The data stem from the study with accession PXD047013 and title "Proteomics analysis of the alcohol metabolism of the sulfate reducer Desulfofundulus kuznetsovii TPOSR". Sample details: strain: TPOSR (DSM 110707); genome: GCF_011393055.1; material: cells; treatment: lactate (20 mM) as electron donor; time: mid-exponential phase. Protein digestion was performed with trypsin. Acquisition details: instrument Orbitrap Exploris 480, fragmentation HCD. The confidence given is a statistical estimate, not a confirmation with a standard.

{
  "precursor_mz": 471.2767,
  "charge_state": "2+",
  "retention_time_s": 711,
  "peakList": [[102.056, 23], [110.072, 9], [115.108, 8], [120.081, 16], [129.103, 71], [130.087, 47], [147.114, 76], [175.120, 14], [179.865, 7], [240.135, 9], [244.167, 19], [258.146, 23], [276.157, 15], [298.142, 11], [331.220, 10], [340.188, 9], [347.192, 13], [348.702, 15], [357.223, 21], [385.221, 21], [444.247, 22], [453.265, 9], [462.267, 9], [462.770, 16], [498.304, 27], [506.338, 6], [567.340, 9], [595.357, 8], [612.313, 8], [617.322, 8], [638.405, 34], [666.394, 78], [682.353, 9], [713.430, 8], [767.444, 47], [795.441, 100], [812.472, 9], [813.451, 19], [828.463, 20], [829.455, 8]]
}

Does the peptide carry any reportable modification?
None.

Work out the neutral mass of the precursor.
By the relation M = (m/z − 1.00728) × 2, M is 940.539 Da.

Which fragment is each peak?
147.11: y1
276.16: y2
347.19: y3
444.25: y4
713.43: y6
357.22: y6^2+
828.46: y7
385.22: b3
498.30: b4
595.36: b5
666.39: b6
795.44: b7
129.10: y1-18
130.09: y1-17
258.15: y2-18
348.70: y6-17^2+
638.41: a6
767.44: a7
462.27: parent-18^2+
298.14: int. PAE
102.06: imm. E

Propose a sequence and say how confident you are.
IDRIPAEK
Est. probability: 99%

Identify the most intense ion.
That peak, m/z 795.441, is b7: the first 7 residues (IDRIPAE), charge 1+.

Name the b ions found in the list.
b3, b4, b5, b6 and b7.

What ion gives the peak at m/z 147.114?
At m/z 147.114: y1, corresponding to the last residue (K), charge 1+.

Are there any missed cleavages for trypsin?
Missed cleavage count: 1; located after R3.